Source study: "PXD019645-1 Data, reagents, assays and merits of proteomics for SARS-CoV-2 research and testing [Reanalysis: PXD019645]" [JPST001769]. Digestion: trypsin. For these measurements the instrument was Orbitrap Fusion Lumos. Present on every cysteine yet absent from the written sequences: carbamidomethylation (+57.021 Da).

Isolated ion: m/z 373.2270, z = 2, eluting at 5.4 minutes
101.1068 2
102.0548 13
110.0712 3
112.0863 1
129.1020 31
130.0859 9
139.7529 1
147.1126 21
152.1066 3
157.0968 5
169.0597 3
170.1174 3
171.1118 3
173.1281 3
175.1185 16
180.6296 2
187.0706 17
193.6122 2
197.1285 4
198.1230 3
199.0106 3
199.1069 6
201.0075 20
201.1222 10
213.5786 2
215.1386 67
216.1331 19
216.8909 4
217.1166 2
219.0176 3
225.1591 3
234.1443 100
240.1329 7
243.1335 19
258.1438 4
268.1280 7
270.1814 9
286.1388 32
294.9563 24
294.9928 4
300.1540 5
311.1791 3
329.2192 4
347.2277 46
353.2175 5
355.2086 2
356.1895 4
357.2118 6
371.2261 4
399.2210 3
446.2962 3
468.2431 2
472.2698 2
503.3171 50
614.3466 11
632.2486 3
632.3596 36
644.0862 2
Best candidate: IEGVISK
Reliability: uncertain
Alternatives: LEGVISK, outside chance; LEGVLSK, outside chance
I/L variants: identical fragment masses.
Labelled peaks, taking the likeliest candidate:
  101.11 immonium K
  102.05 immonium E
  129.10 y1-H2O
  130.09 y1-NH3
  147.11 y1
  157.10 int. GV
  169.06 int. EG-H2O
  173.13 int. IS-CO
  187.07 int. EG
  201.12 int. IS
  215.14 a2
  216.13 y2-H2O
  217.12 y2-NH3
  234.14 y2
  243.13 b2
  268.13 int. EGV-H2O
  270.18 int. GVI
  286.14 int. EGV
  300.15 b3
  329.22 y3-H2O
  347.23 y3
  357.21 int. GVIS
  371.23 a4
  399.22 b4
  446.30 y4
  503.32 y5
  614.35 y6-H2O
  632.36 y6